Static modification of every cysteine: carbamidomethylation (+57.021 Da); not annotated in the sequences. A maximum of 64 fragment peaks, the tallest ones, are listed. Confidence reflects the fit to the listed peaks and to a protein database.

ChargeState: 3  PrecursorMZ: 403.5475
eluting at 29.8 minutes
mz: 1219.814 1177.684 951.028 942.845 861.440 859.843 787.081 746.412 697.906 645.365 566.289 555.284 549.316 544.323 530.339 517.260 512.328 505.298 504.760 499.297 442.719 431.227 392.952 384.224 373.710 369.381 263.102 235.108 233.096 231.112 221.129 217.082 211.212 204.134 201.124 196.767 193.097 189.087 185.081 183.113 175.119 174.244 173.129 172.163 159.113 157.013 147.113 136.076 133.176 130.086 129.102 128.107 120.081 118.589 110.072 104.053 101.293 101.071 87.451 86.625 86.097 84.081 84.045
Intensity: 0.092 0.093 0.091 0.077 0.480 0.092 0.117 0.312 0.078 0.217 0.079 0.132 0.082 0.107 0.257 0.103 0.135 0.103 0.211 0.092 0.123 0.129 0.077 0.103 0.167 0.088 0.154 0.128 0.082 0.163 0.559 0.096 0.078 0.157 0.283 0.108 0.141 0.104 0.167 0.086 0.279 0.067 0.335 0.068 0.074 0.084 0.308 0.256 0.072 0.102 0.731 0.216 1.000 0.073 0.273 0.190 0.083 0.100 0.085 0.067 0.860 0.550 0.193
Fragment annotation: imm. F (120.081), imm. K-NH3 (84.081), y7 (861.440), a2 (173.129), y6 (746.412), b2 (201.124), y1 (175.119), y4 (530.339), y5 (645.365), y8^2 (504.760), imm. Q-NH3 (84.045), y6^2 (373.710), y4-H2O (512.328), y9^2 (555.284), y7^2 (431.227), imm. Q (101.071), b2-H2O (183.113)
Top hit: VTFDTDQVKR
ID confidence: 99%
Other possibilities: none
Elemental formula: C52H85N15O18
Mass error: +0.8 ppm
Backbone bonds with an ion: 7 of 9
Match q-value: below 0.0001
Protein match: Collagen alpha-1(XII) chain (COL12A1, A0A8C4ID54)
Residues: 3085-3094
Protein's organism: Dicentrarchus labrax
Measured neutral mass: 1207.621 Da

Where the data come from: Derived from Dicentrarchus labrax. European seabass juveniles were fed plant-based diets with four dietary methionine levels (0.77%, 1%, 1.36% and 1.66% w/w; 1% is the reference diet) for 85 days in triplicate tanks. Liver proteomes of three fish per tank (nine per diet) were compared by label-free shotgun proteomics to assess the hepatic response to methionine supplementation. Conditions of this sample: material: liver; time: 85 days of feeding. The protein sample was treated with trypsin for digestion. Acquired on Q Exactive.